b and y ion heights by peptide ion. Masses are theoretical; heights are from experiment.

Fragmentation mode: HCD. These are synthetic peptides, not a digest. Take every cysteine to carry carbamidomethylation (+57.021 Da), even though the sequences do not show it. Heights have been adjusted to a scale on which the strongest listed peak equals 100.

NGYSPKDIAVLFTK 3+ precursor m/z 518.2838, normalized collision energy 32
(147.113;29) [y1]
(172.072;18) [b2]
(248.160;53) [y2]
(254.660;5) [y4^2]
(304.194;6) [y5^2]
(335.135;19) [b3]
(339.713;2) [y6^2]
(395.229;64) [y3]
(422.167;6) [b4]
(508.313;100) [y4]
(517.816;22) [y9^2]
(566.342;53) [y10^2]
(607.381;81) [y5]
(609.858;61) [y11^2]
(678.419;61) [y6]
(691.390;13) [y12^2]
(719.901;45) [y13^2]
(762.342;18) [b7]
(791.503;10) [y7]
(875.426;9) [b8]
(906.529;27) [y8]
(946.463;12) [b9]
(1034.625;7) [y9]
(1131.677;7) [y10]

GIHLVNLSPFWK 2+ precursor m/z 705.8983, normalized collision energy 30
(147.113;14) [y1]
(171.113;1) [b2]
(308.172;100) [b3]
(333.192;31) [y2]
(421.256;46) [b4]
(466.272;3) [b9^2]
(480.261;4) [y3]
(520.324;23) [b5]
(577.313;54) [y4]
(620.846;93) [y10^2]
(634.367;10) [b6]
(664.345;27) [y5]
(677.388;1) [y11^2]
(747.451;15) [b7]
(777.429;11) [y6]
(834.483;20) [b8]
(891.472;45) [y7]
(990.541;75) [y8]
(1078.604;17) [b10]
(1103.625;52) [y9]
(1240.684;5) [y10]
(1264.684;5) [b11]

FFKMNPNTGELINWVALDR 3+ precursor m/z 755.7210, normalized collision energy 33
(175.119;27) [y1]
(290.146;9) [y2]
(295.144;10) [b2]
(380.211;1) [y6^2]
(383.191;1) [b6^2]
(403.230;11) [y3]
(423.239;3) [b3]
(437.233;1) [y7^2]
(440.213;2) [b7^2]
(474.267;57) [y4]
(490.737;2) [b8^2]
(519.247;2) [b9^2]
(554.280;9) [b4]
(573.336;60) [y5]
(583.769;7) [b10^2]
(640.311;5) [b11^2]
(668.323;22) [b5]
(696.853;1) [b12^2]
(753.874;1) [b13^2]
(759.415;45) [y6]
(765.375;2) [b6]
(799.420;2) [y14^2]
(856.442;11) [y15^2]
(873.458;100) [y7]
(879.418;4) [b7]
(980.466;3) [b8]
(986.009;1) [y17^2]
(986.542;36) [y8]
(1037.487;3) [b9]
(1099.626;12) [y9]
(1166.530;15) [b10]
(1228.668;4) [y10]
(1279.614;9) [b11]
(1285.690;7) [y11]
(1386.738;3) [y12]
(1392.698;2) [b12]
(1506.741;2) [b13]

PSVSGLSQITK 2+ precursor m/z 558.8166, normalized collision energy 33
(147.113;19) [y1]
(185.092;78) [b2]
(248.160;21) [y2]
(284.160;19) [b3]
(361.245;11) [y3]
(371.193;10) [b4]
(489.303;6) [y4]
(541.298;10) [b6]
(576.335;25) [y5]
(628.330;3) [b7]
(689.419;8) [y6]
(746.441;37) [y7]
(756.389;6) [b8]
(833.473;100) [y8]
(869.473;4) [b9]
(932.541;49) [y9]
(1019.573;64) [y10]

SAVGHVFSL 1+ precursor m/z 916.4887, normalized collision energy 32
(452.225;100) [b5]
(551.294;85) [b6]
(602.330;8) [y5]
(659.351;10) [y6]
(698.362;23) [b7]
(758.420;5) [y7]
(785.394;9) [b8]

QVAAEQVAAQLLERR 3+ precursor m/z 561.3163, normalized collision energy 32
(166.114;4) [y2^2]
(175.119;4) [y1]
(228.134;5) [b2]
(287.177;1) [y4^2]
(299.171;2) [b3]
(331.220;3) [y2]
(343.719;1) [y5^2]
(370.208;1) [b4]
(407.748;1) [y6^2]
(443.267;3) [y7^2]
(460.263;1) [y3]
(478.785;14) [y8^2]
(499.251;1) [b5]
(528.320;15) [y9^2]
(573.347;1) [y4]
(592.349;34) [y10^2]
(627.310;1) [b6]
(656.870;41) [y11^2]
(686.431;1) [y5]
(692.389;35) [y12^2]
(727.907;100) [y13^2]
(754.415;1) [b14^2]
(777.442;7) [y14^2]
(814.489;1) [y6]
(885.526;1) [y7]
(956.564;1) [y8]

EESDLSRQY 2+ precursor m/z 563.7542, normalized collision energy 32
(182.081;16) [y1]
(259.092;26) [b2]
(310.140;5) [y2]
(333.682;4) [y5^2]
(346.124;1) [b3]
(434.712;1) [y7^2]
(461.151;2) [b4]
(466.241;23) [y3]
(499.233;1) [y8^2]
(553.273;100) [y4]
(574.235;1) [b5]
(661.268;1) [b6]
(666.357;49) [y5]
(781.384;26) [y6]
(817.369;3) [b7]
(868.416;66) [y7]
(945.427;1) [b8]
(997.458;4) [y8]